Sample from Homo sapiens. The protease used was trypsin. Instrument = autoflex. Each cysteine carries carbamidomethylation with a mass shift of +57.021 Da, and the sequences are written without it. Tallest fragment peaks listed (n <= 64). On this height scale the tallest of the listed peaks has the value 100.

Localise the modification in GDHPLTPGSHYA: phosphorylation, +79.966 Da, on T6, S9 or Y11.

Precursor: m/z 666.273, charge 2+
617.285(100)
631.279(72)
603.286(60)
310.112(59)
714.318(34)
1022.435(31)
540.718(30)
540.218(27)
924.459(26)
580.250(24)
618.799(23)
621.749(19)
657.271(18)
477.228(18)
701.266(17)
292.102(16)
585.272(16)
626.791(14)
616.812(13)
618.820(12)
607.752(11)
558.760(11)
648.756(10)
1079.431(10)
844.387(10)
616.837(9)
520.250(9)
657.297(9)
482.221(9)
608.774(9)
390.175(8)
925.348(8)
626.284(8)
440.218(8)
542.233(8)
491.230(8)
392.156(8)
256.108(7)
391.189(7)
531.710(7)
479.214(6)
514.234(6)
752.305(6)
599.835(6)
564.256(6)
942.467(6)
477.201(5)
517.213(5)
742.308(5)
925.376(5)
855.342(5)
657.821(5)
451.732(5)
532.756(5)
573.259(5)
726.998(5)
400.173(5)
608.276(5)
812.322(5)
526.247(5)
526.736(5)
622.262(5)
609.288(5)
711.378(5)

The assignment to T6 agrees with y4 at 477.201, y6 at 631.279 and b6 at 701.266, while the assignment to S9 does not. ion(s): b10(2+) at 540.218, y6 at 631.279 and b6 at 701.266 | fits: T6 | does not fit: Y11. The site is T6, that is, GDHPLT[+79.9663]PGSHYA.

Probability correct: 99%
Ions assigned: {"292.102": "b3-18", "310.112": "b3", "390.175": "y3", "392.156": "int(PLT[+79.9663])", "477.201": "y4", "491.230": "b10-98(2+)", "520.250": "b5", "540.218": "b10(2+)", "540.718": "b10(2+) 13C", "542.233": "int(PGSHY)", "580.250": "y10(2+)", "603.286": "b6-98", "617.285": "p-98(2+)", "621.749": "b11(2+)", "631.279": "y6", "657.271": "p-18(2+)", "701.266": "b6", "714.318": "y7-98", "844.387": "b9-98", "855.342": "b8", "924.459": "y9-98", "925.376": "y8", "1022.435": "y9", "1079.431": "b10"}